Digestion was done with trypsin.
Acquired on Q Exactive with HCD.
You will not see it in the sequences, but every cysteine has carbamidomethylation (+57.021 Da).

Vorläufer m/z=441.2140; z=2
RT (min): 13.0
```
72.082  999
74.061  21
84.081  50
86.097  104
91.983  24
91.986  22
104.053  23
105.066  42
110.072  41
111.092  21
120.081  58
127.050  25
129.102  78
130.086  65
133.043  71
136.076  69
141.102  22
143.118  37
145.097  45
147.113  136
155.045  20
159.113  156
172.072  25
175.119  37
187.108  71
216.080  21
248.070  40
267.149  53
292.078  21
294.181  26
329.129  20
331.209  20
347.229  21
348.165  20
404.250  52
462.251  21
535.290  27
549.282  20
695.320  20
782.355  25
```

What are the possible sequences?
VSCMGSLK - 99%

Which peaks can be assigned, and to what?
* 147.113 = y1+ +K
* 347.229 = y3+ +SL
* 404.250 = y4+ +G
* 535.290 = y5+ +M
* 695.320 = y6+ +C
* 348.165 = y6++
* 782.355 = y7+ +S
* 187.108 = b2+ +VS
* 129.102 = y1-H2O+
* 130.086 = y1-NH3+
* 329.129 = b3-H2O+
* 159.113 = a2+
* 248.070 = internal SC
* 292.078 = internal CM
* 72.082 = V immonium
* 84.081 = K-NH3 immonium
* 86.097 = L/I immonium
* 104.053 = M immonium
* 133.043 = C(cam) immonium

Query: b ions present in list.
b2.

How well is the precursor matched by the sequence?
-1.4 ppm, based on a calculated m/z of 441.2146.